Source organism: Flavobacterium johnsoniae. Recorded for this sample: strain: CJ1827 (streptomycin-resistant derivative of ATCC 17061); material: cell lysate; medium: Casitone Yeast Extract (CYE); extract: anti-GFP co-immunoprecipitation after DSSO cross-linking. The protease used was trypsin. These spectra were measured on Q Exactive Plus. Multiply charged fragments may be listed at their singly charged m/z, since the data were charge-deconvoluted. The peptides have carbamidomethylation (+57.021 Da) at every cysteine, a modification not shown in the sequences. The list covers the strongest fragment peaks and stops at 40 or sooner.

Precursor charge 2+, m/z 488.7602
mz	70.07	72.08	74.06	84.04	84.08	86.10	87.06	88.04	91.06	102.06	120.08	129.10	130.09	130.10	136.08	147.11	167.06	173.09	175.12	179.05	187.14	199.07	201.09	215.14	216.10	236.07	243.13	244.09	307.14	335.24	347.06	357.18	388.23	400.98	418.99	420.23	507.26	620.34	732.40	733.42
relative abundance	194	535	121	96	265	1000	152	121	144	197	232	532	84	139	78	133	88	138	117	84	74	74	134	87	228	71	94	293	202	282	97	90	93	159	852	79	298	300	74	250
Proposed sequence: NEIISLCK (99%)
Calculated monoisotopic mass: 975.5059 Da
Cleavages seen: 6 of 7
Source protein: Uncharacterized protein (SAMN05444388_11568, A0A1M5V0J2)
Position in protein: 198-205
Organism: Flavobacterium johnsoniae
Order not shown by the fragments: N1-E2
Peak annotations: imm(E-H2O) (84.04), imm(K-NH3) (84.08), imm(L/I) (86.10), a1 (87.06), imm(E) (102.06), y1-H2O (129.10), y1-NH3 (130.09), y1 (147.11), a2 (216.10), b2 (244.09), y2 (307.14), b3 (357.18), y3 (420.23), y4 (507.26), y5 (620.34), y6 (733.42)